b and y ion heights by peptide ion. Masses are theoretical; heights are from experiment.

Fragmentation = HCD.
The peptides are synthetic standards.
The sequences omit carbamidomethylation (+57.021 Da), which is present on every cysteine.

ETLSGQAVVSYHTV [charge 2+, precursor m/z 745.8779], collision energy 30
BEGIN PEAKS
1) peak 110.071 160 (immonium H)
2) peak 219.134 100 (y2)
3) peak 231.098 1000 (b2)
4) peak 344.182 130 (b3)
5) peak 356.193 620 (y3)
6) peak 431.214 110 (b4)
7) peak 502.264 60 (y9++)
8) peak 519.256 210 (y4)
9) peak 606.288 780 (y5)
10) peak 616.294 80 (b6)
11) peak 630.833 60 (y12++)
12) peak 687.331 370 (b7)
13) peak 705.357 600 (y6)
14) peak 786.399 130 (b8)
15) peak 804.425 390 (y7)
16) peak 875.462 490 (y8)
17) peak 1003.521 110 (y9)
18) peak 1060.542 420 (y10)
19) peak 1147.574 540 (y11)
20) peak 1260.658 150 (y12)
END PEAKS

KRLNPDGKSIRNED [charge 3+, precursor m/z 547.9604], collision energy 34
BEGIN PEAKS
1) peak 134.045 110 (y1)
2) peak 256.669 50 (b4++)
3) peak 305.195 100 (b5++)
4) peak 362.709 330 (b6++)
5) peak 431.225 100 (y7++)
6) peak 455.267 90 (b8++)
7) peak 459.736 760 (y8++)
8) peak 512.330 430 (b4)
9) peak 533.231 90 (y4)
10) peak 565.775 140 (y10++)
11) peak 646.315 200 (y5)
12) peak 724.410 800 (b6)
13) peak 733.348 1000 (y6)
14) peak 781.432 140 (b7)
15) peak 861.442 70 (y7)
16) peak 918.464 300 (y8)
17) peak 1033.491 200 (y9)
END PEAKS

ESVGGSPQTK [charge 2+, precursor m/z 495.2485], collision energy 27
BEGIN PEAKS
1) peak 147.113 60 (y1)
2) peak 217.082 130 (b2)
3) peak 248.160 50 (y2)
4) peak 316.150 20 (b3)
5) peak 376.219 20 (y3)
6) peak 387.211 170 (y8++)
7) peak 473.272 270 (y4)
8) peak 560.304 100 (y5)
9) peak 617.325 310 (y6)
10) peak 674.347 1000 (y7)
11) peak 773.415 190 (y8)
END PEAKS

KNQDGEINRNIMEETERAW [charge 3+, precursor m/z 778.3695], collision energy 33
BEGIN PEAKS
1) peak 205.097 139 (y1)
2) peak 243.145 177 (b2)
3) peak 276.134 76 (y2)
4) peak 371.204 63 (b3)
5) peak 432.235 177 (y3)
6) peak 486.231 152 (b4)
7) peak 526.229 25 (y8++)
8) peak 528.265 25 (b9++)
9) peak 561.278 76 (y4)
10) peak 585.286 76 (b10++)
11) peak 641.829 51 (b11++)
12) peak 662.326 215 (y5)
13) peak 672.295 38 (b6)
14) peak 707.349 25 (b12++)
15) peak 717.843 63 (y11++)
16) peak 774.865 139 (y12++)
17) peak 785.379 25 (b7)
18) peak 791.368 215 (y6)
19) peak 831.407 367 (y13++)
20) peak 836.391 38 (b14++)
21) peak 886.915 38 (b15++)
22) peak 895.928 51 (y14++)
23) peak 899.422 38 (b8)
24) peak 920.411 203 (y7)
25) peak 924.439 1000 (y15++)
26) peak 951.437 38 (b16++)
27) peak 981.952 443 (y16++)
28) peak 1045.982 481 (y17++)
29) peak 1051.451 253 (y8)
30) peak 1103.003 836 (y18++)
31) peak 1164.535 51 (y9)
32) peak 1278.578 63 (y10)
END PEAKS

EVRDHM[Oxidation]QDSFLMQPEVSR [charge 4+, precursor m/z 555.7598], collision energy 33
BEGIN PEAKS
1) peak 175.119 90 (y1)
2) peak 229.118 40 (b2)
3) peak 262.151 50 (y2)
4) peak 294.161 220 (y5++)
5) peak 361.219 170 (y3)
6) peak 392.674 10 (b6++)
7) peak 456.703 50 (b7++)
8) peak 490.262 150 (y4)
9) peak 500.246 20 (b4)
10) peak 514.217 170 (b8++)
11) peak 557.733 370 (b9++)
12) peak 587.315 1000 (y5)
13) peak 631.267 380 (b10++)
14) peak 637.305 60 (b5)
15) peak 687.809 210 (b11++)
16) peak 715.373 70 (y6)
17) peak 784.341 50 (b6)
18) peak 846.414 10 (y7)
19) peak 912.399 30 (b7)
20) peak 1261.527 20 (b10)
END PEAKS

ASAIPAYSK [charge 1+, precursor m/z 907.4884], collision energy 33
BEGIN PEAKS
1) peak 147.113 20 (y1)
2) peak 230.114 60 (b3)
3) peak 234.145 80 (y2)
4) peak 343.198 60 (b4)
5) peak 397.208 200 (y3)
6) peak 440.250 10 (b5)
7) peak 468.245 50 (y4)
8) peak 511.287 20 (b6)
9) peak 565.298 1000 (y5)
10) peak 674.351 10 (b7)
11) peak 678.382 40 (y6)
12) peak 749.419 10 (y7)
END PEAKS

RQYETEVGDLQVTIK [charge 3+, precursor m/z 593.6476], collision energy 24
BEGIN PEAKS
1) peak 147.113 60 (y1)
2) peak 260.197 50 (y2)
3) peak 285.167 10 (b2)
4) peak 339.664 40 (b5++)
5) peak 351.231 50 (y6++)
6) peak 361.245 100 (y3)
7) peak 404.185 80 (b6++)
8) peak 437.256 30 (y8++)
9) peak 448.230 30 (b3)
10) peak 453.719 60 (b7++)
11) peak 460.313 80 (y4)
12) peak 482.230 30 (b8++)
13) peak 486.790 140 (y9++)
14) peak 539.744 30 (b9++)
15) peak 577.273 160 (b4)
16) peak 588.372 160 (y5)
17) peak 596.286 30 (b10++)
18) peak 660.315 140 (b11++)
19) peak 678.321 150 (b5)
20) peak 701.456 140 (y6)
21) peak 807.363 1000 (b6)
22) peak 816.483 210 (y7)
23) peak 873.504 940 (y8)
24) peak 906.432 110 (b7)
25) peak 963.453 30 (b8)
26) peak 972.572 190 (y9)
27) peak 1078.480 110 (b9)
28) peak 1101.615 10 (y10)
END PEAKS

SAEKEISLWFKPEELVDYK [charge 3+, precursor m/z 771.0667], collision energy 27
BEGIN PEAKS
1) peak 147.113 140 (y1)
2) peak 159.076 110 (b2)
3) peak 288.119 80 (b3)
4) peak 310.176 850 (y2)
5) peak 416.214 50 (b4)
6) peak 425.203 100 (y3)
7) peak 496.750 130 (y8++)
8) peak 522.772 20 (b9++)
9) peak 524.271 50 (y4)
10) peak 545.257 120 (b5)
11) peak 560.798 110 (y9++)
12) peak 634.332 60 (y10++)
13) peak 637.356 40 (y5)
14) peak 658.341 170 (b6)
15) peak 708.880 20 (b12++)
16) peak 727.372 150 (y11++)
17) peak 745.373 100 (b7)
18) peak 766.398 70 (y6)
19) peak 773.401 40 (b13++)
20) peak 783.914 30 (y12++)
21) peak 827.430 110 (y13++)
22) peak 837.922 60 (b14++)
23) peak 858.457 300 (b8)
24) peak 883.972 150 (y14++)
25) peak 894.464 50 (b15++)
26) peak 895.441 50 (y7)
27) peak 943.999 30 (b16++)
28) peak 948.493 310 (y15++)
29) peak 992.494 1000 (y8)
30) peak 1001.512 480 (b17++)
31) peak 1012.541 160 (y16++)
32) peak 1044.536 220 (b9)
33) peak 1077.062 80 (y17++)
34) peak 1083.044 20 (b18++)
35) peak 1120.589 120 (y9)
36) peak 1191.604 230 (b10)
37) peak 1267.657 80 (y10)
38) peak 1319.699 40 (b11)
39) peak 1453.736 30 (y11)
END PEAKS

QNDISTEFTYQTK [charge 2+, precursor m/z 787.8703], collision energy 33
BEGIN PEAKS
1) peak 147.113 200 (y1)
2) peak 243.109 210 (b2)
3) peak 248.160 420 (y2)
4) peak 358.136 500 (b3)
5) peak 376.219 300 (y3)
6) peak 471.220 90 (b4)
7) peak 539.282 340 (y4)
8) peak 640.330 340 (y5)
9) peak 659.299 50 (b6)
10) peak 916.441 240 (y7)
11) peak 1017.489 380 (y8)
12) peak 1104.521 1000 (y9)
13) peak 1217.605 150 (y10)
14) peak 1332.632 130 (y11)
15) peak 1446.675 50 (y12)
END PEAKS

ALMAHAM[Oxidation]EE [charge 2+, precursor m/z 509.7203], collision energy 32
BEGIN PEAKS
1) peak 148.060 340 (y1)
2) peak 185.128 630 (b2)
3) peak 316.169 50 (b3)
4) peak 424.138 60 (y3)
5) peak 495.176 80 (y4)
6) peak 524.265 130 (b5)
7) peak 595.302 210 (b6)
8) peak 632.234 320 (y5)
9) peak 703.272 310 (y6)
10) peak 742.337 210 (b7)
11) peak 834.312 1000 (y7)
12) peak 871.380 120 (b8)
13) peak 947.396 110 (y8)
END PEAKS

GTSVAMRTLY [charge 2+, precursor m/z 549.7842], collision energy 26
BEGIN PEAKS
1) peak 159.076 100 (b2)
2) peak 182.081 230 (y1)
3) peak 246.108 30 (b3)
4) peak 295.165 40 (y2)
5) peak 345.177 40 (b4)
6) peak 377.699 20 (y6++)
7) peak 396.213 10 (y3)
8) peak 402.705 20 (b8++)
9) peak 416.214 30 (b5)
10) peak 427.234 30 (y7++)
11) peak 459.247 20 (b9++)
12) peak 470.750 30 (y8++)
13) peak 552.314 130 (y4)
14) peak 683.354 380 (y5)
15) peak 703.356 50 (b7)
16) peak 754.392 1000 (y6)
17) peak 804.403 90 (b8)
18) peak 853.460 180 (y7)
19) peak 917.487 240 (b9)
20) peak 940.492 250 (y8)
END PEAKS

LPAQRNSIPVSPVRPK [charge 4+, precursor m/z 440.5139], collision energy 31
BEGIN PEAKS
1) peak 147.113 80 (y1)
2) peak 211.144 90 (b2)
3) peak 244.166 50 (y2)
4) peak 282.181 10 (b3)
5) peak 293.852 60 (y8+++)
6) peak 298.698 710 (y5++)
7) peak 340.696 10 (b6++)
8) peak 342.214 310 (y6++)
9) peak 384.212 910 (b7++)
10) peak 391.748 10 (y7++)
11) peak 400.267 110 (y3)
12) peak 410.240 10 (b4)
13) peak 440.274 620 (y8++)
14) peak 440.754 610 (b8++)
15) peak 489.280 130 (b9++)
16) peak 499.335 210 (y4)
17) peak 538.314 10 (b15+++)
18) peak 538.814 70 (b10++)
19) peak 549.321 30 (y15+++)
20) peak 596.388 1000 (y5)
21) peak 683.420 770 (y6)
22) peak 739.434 110 (y13++)
23) peak 767.416 420 (b7)
24) peak 774.952 20 (y14++)
25) peak 782.488 120 (y7)
26) peak 879.541 330 (y8)
END PEAKS

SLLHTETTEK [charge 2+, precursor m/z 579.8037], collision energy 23
BEGIN PEAKS
1) peak 147.113 170 (y1)
2) peak 201.123 340 (b2)
3) peak 276.155 40 (y2)
4) peak 314.207 120 (b3)
5) peak 423.204 670 (y7++)
6) peak 451.266 210 (b4)
7) peak 478.251 80 (y4)
8) peak 479.746 1000 (y8++)
9) peak 536.288 90 (y9++)
10) peak 552.314 70 (b5)
11) peak 607.293 110 (y5)
12) peak 681.357 60 (b6)
13) peak 708.341 530 (y6)
14) peak 782.404 30 (b7)
15) peak 845.400 670 (y7)
16) peak 958.484 350 (y8)
17) peak 1012.495 170 (b9)
END PEAKS